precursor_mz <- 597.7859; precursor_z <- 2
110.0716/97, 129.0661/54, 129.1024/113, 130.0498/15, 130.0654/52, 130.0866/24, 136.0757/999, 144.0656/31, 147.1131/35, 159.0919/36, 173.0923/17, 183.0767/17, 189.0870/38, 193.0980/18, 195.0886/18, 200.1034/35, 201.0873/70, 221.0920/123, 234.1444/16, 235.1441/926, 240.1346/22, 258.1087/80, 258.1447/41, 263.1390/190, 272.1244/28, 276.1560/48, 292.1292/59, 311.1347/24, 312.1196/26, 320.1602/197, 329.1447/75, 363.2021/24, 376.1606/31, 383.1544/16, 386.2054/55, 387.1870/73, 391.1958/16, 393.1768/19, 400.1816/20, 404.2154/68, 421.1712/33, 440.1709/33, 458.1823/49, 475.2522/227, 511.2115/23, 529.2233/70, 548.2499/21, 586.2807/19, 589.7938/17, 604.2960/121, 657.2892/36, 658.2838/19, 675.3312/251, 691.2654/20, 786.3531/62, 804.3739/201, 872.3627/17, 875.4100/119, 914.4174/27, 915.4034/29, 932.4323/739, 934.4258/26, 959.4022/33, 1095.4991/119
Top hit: VYGAEAEAQEK
Confidence: high, 99%
PTMs: none; Elemental formula: C51H79N13O20; Calculated monoisotopic mass: 1193.5564 Da; Precursor mass error: +0.7 ppm; Intensity explained: 87%; Bonds covered: 10 of 10; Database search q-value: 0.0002
Ion assignments: 147.1131 = y1, 276.1560 = y2, 404.2154 = y3, 475.2522 = y4, 604.2960 = y5, 675.3312 = y6, 804.3739 = y7, 875.4100 = y8, 932.4323 = y9, 1095.4991 = y10, 548.2499 = y10 2+, 263.1390 = b2, 320.1602 = b3, 391.1958 = b4, 129.1024 = y1-H2O, 130.0866 = y1-NH3, 258.1447 = y2-H2O, 386.2054 = y3-H2O, 387.1870 = y3-NH3, 586.2807 = y5-H2O, 914.4174 = y9-H2O, 915.4034 = y9-NH3, 235.1441 = a2, 363.2021 = a4, 129.0661 = int GA, 173.0923 = int AE-CO, 183.0767 = int AE-H2O, 193.0980 = int YG-CO, 200.1034 = int AQ, 201.0873 = int AE, 221.0920 = int YG, 258.1087 = int QE, 272.1244 = int AEA, 292.1292 = int YGA, 311.1347 = int EAQ-H2O, 329.1447 = int EAQ, 400.1816 = int AEAQ, 421.1712 = int YGAE, 136.0757 = Imm-Y

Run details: Protease: trypsin. MS instrument: Q Exactive | fragmentation: HCD.